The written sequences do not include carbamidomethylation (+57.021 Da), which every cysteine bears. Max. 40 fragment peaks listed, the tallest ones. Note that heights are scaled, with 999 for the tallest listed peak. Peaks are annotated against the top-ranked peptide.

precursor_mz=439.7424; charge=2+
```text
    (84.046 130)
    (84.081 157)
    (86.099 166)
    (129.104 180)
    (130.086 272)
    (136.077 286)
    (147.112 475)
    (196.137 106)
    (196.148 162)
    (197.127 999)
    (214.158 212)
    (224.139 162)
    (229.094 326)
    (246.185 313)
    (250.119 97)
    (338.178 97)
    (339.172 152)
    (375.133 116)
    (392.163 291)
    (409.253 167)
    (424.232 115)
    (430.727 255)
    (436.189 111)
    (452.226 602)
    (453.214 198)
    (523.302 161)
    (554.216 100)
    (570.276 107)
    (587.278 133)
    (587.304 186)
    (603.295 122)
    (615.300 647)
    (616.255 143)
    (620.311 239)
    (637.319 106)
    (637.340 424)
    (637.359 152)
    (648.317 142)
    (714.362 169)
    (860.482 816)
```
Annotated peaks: 84.046 is imm Q-NH3 | 84.081 is imm K-NH3 | 86.099 is imm L/I | 129.104 is y1-H2O | 130.086 is y1-NH3 | 136.077 is imm Y | 147.112 is y1 | 214.158 is a2 | 224.139 is b2-H2O | 229.094 is NN internal | 246.185 is y2 | 338.178 is b3-H2O | 339.172 is b3-NH3 | 392.163 is NNY internal | 409.253 is y3 | 430.727 is p-H2O^2 | 452.226 is b4-H2O | 453.214 is b4-NH3 | 523.302 is y4 | 615.300 is b5-H2O | 620.311 is y5-NH3 | 637.340 is y5 | 714.362 is b6-H2O
What it could be:
* QLNNYVK: near certain
PTMs: none; Mass error: +5.1 ppm; Explained intensity: 62%; Bonds covered: 5 of 6; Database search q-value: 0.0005; Measured neutral mass: 877.470 Da

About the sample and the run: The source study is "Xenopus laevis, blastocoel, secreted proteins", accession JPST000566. Sample from Xenopus laevis. NanoLC-MS/MS with miniaturized spray columns on Orbitrap Fusion Lumos, TripleTOF 5600 or Q Exactive. The proteins were cleaved with trypsin.